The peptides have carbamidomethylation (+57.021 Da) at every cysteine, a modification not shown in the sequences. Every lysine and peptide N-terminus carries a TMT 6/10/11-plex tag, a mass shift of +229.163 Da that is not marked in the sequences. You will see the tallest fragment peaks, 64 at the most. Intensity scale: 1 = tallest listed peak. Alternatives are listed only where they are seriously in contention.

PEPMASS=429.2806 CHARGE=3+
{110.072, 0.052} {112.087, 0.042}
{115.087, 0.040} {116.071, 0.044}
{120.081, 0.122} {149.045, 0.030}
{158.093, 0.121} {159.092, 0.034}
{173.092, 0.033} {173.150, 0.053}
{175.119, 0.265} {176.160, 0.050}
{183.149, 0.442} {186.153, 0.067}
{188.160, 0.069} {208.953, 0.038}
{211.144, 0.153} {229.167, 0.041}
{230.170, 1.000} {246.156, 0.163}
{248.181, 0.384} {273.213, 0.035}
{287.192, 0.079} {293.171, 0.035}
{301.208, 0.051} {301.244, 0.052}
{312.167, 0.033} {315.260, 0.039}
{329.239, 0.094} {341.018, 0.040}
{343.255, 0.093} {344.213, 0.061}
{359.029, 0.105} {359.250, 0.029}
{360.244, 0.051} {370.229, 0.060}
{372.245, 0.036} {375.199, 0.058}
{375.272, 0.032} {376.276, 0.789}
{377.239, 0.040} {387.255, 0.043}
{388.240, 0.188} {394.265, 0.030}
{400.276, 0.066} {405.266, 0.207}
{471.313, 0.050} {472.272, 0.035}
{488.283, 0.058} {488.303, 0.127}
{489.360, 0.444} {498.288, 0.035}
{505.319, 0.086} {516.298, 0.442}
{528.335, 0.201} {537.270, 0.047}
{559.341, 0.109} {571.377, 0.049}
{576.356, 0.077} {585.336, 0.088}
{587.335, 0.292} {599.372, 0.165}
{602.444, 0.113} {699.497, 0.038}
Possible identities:
  GTQAPLIK (99%)
PTMs: only the fixed ones | Chemical formula: C53[13C]8H106N12[15N]2O15 | Calculated mass: 1284.8171 Da | Error: +2.2 ppm | Explained intensity: 47% | Cleavages seen: 7 of 7 | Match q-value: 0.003 | Protein: Adenylate kinase (EMIHUDRAFT_444171, R1CAB2) | Position in protein: 40-47 | Organism: Emiliania huxleyi | Observed mass: 1284.820 Da | Order taken from the database: none
Fragment assignments:
{110.072, 0.052} [none] {112.087, 0.042} [none]
{115.087, 0.040} [none] {116.071, 0.044} [none]
{120.081, 0.122} [none] {149.045, 0.030} [none]
{158.093, 0.121} [none] {159.092, 0.034} [none]
{173.092, 0.033} [none] {173.150, 0.053} [none]
{175.119, 0.265} [none] {176.160, 0.050} [none]
{183.149, 0.442} [none] {186.153, 0.067} [none]
{188.160, 0.069} [none] {208.953, 0.038} [none]
{211.144, 0.153} [none] {229.167, 0.041} [none]
{230.170, 1.000} [cleaved tag] {246.156, 0.163} [none]
{248.181, 0.384} [none] {273.213, 0.035} [none]
{287.192, 0.079} [b1] {293.171, 0.035} [none]
{301.208, 0.051} [none] {301.244, 0.052} [none]
{312.167, 0.033} [none] {315.260, 0.039} [none]
{329.239, 0.094} [none] {341.018, 0.040} [none]
{343.255, 0.093} [none] {344.213, 0.061} [none]
{359.029, 0.105} [none] {359.250, 0.029} [y1-NH3]
{360.244, 0.051} [a2] {370.229, 0.060} [b2-H2O]
{372.245, 0.036} [none] {375.199, 0.058} [none]
{375.272, 0.032} [none] {376.276, 0.789} [y1]
{377.239, 0.040} [none] {387.255, 0.043} [none]
{388.240, 0.188} [b2] {394.265, 0.030} [none]
{400.276, 0.066} [none] {405.266, 0.207} [none]
{471.313, 0.050} [none] {472.272, 0.035} [none]
{488.283, 0.058} [none] {488.303, 0.127} [a3]
{489.360, 0.444} [y2] {498.288, 0.035} [b3-H2O]
{505.319, 0.086} [none] {516.298, 0.442} [b3]
{528.335, 0.201} [none] {537.270, 0.047} [none]
{559.341, 0.109} [a4] {571.377, 0.049} [none]
{576.356, 0.077} [none] {585.336, 0.088} [none]
{587.335, 0.292} [b4] {599.372, 0.165} [none]
{602.444, 0.113} [y3] {699.497, 0.038} [y4]

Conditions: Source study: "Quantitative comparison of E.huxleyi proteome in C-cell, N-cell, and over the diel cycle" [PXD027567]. Organism: Emiliania huxleyi. Digested with trypsin. Mass spectrometer Q Exactive HF, fragmentation HCD.